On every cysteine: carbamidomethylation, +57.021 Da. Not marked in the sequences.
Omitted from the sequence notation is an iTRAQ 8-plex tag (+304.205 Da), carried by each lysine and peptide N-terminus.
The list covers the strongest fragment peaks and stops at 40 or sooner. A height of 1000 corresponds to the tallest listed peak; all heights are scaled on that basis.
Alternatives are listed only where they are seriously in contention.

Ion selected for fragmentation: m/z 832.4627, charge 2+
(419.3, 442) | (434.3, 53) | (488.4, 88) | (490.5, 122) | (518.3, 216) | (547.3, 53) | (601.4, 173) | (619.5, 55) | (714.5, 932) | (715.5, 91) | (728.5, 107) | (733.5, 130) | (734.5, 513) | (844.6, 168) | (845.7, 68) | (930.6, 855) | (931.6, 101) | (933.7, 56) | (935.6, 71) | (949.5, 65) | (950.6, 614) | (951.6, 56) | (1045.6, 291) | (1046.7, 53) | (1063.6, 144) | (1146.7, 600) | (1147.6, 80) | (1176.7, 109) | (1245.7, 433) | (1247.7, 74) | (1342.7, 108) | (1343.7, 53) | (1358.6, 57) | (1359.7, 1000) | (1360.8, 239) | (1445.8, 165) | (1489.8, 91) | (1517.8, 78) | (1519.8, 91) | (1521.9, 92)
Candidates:
1) NVTDTDILALER	firm, 99%
Modified residues: only the fixed ones
Molecular formula: C64[13C]7H122N19[15N]O25
Monoisotopic mass: 1662.9095 Da
Precursor error: +0.8 ppm
Matched intensity: 71%
Observed mass: 1662.911 Da
Residues whose order the peaks leave open: T5-D6, L10-E11
Matched peaks: 419.3 b1+, 488.4 y4+, 490.5 a2+, 518.3 b2+, 601.4 y5+ or b3-H2O+, 619.5 b3+, 714.5 y6+, 715.5 y6+ iso1, 734.5 b4+, 930.6 y8+, 931.6 y8+ iso1, 933.7 b6-NH3+, 950.6 b6+, 951.6 b6+ iso1, 1045.6 y9+, 1063.6 b7+, 1146.7 y10+, 1147.6 y10+ iso1, 1176.7 b8+, 1245.7 y11+, 1247.7 b9+, 1342.7 b10-H2O+, 1489.8 b11+

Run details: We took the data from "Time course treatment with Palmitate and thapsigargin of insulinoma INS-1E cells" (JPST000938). The analysed material came from Rattus rattus. Digestion of the proteins employed trypsin. Recorded with CID fragmentation (instrument: LTQ Orbitrap Velos). MS2 resolution: low (0.5 m/z tolerance).